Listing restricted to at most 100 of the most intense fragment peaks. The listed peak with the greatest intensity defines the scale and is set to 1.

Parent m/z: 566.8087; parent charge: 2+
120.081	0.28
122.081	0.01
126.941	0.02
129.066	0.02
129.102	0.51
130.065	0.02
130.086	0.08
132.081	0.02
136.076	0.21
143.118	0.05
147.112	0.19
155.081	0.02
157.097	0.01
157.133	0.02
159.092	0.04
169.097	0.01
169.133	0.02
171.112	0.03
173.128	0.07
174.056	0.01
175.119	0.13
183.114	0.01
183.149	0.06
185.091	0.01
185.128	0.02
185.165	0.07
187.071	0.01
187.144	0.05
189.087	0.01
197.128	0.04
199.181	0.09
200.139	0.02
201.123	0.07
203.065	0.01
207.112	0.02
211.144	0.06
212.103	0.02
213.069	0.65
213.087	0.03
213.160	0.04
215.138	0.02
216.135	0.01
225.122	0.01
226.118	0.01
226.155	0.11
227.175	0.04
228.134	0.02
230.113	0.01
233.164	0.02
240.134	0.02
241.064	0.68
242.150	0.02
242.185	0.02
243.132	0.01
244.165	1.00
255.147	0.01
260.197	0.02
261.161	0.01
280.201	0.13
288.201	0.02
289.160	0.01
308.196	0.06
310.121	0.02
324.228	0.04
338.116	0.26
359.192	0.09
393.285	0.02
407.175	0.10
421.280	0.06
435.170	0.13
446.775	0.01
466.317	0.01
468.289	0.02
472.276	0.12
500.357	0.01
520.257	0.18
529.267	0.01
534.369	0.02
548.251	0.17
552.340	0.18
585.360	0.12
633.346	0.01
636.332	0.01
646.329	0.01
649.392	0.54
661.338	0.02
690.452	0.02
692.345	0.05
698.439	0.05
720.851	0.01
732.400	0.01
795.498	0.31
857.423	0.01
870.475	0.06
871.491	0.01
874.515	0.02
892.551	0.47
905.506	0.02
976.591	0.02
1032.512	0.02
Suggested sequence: C(+39.99)PPPLILDPK (prob. 0.75); none of these (prob. 0.25)
Precursor neutral mass: 1131.603 Da
Interpreted peaks: 129.102 (y1-H2O); 130.086 (y1-NH3); 147.112 (y1); 183.149 (internal PL-CO); 185.091 (internal DP-CO); 199.181 (internal LI-CO); 211.144 (internal PL); 213.069 (a2); 213.087 (internal DP); 226.155 (y2-H2O); 227.175 (internal LI); 241.064 (b2); 244.165 (y2); 308.196 (internal PPL); 310.121 (a3); 324.228 (internal PLI); 338.116 (b3); 359.192 (y3); 407.175 (a4); 421.280 (internal PPLI); 435.170 (b4); 446.775 (y8++); 472.276 (y4); 520.257 (a5); 548.251 (b5); 552.340 (internal PLILD); 585.360 (y5); 633.346 (a6); 649.392 (internal PPLILD); 661.338 (b6); 698.439 (y6); 795.498 (y7); 892.551 (y8)

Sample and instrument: Proteolysis was carried out with trypsin. The fragmentation method was HCD.